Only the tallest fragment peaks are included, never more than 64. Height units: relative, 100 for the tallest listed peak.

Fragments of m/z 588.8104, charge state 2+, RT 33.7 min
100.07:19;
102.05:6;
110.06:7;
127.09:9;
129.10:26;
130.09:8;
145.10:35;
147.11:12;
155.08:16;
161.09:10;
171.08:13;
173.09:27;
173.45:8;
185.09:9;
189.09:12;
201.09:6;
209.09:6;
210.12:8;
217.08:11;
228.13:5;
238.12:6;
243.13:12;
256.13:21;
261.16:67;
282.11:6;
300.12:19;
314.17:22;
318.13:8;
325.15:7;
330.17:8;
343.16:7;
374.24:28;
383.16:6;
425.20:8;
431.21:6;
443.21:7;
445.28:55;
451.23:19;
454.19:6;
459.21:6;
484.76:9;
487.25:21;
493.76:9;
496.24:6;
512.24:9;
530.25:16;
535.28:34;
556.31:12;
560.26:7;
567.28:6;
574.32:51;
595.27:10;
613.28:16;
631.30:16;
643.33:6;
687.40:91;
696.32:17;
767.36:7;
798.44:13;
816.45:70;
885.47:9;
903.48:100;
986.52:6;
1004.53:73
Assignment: ATTSELEAINK, probability 99%
PTMs: none
Calculated mass: 1175.6034 Da
Share of listed intensity explained: 75%
From protein: Structural maintenance of chromosomes protein 3 (SMC3, Q9UQE7)
Location: 861-871
Protein's organism: Homo sapiens
Order not fixed by the main ion series: A1-T2
Ions assigned:
- 102.05: imm. E
- 129.10: y1-H2O
- 130.09: y1-NH3
- 145.10: a2
- 147.11: y1
- 155.08: b2-H2O
- 161.09: int TS-CO
- 171.08: int TS-H2O
- 173.09: b2
- 189.09: int TS
- 201.09: int EA
- 217.08: int SE
- 228.13: int IN
- 243.13: int EL
- 256.13: b3-H2O
- 261.16: y2
- 300.12: int TSE-H2O
- 314.17: int LEA
- 318.13: int TSE
- 330.17: int SEL
- 343.16: b4-H2O
- 374.24: y3
- 431.21: int TSEL
- 443.21: int ELEA
- 445.28: y4
- 459.21: int SELE
- 493.76: y9-H2O²⁺
- 556.31: y5-H2O
- 574.32: y5
- 687.40: y6
- 798.44: y7-H2O
- 816.45: y7
- 885.47: y8-H2O
- 903.48: y8
- 986.52: y9-H2O
- 1004.53: y9

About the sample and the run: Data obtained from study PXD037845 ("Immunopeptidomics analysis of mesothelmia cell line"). Species: Homo sapiens. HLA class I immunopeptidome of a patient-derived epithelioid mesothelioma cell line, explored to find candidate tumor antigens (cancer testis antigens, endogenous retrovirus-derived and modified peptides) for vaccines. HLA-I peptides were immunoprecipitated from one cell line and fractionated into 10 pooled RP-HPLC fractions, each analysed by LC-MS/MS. Protease treatment was omitted before the peptides were measured. Acquisition instrument: Orbitrap Fusion.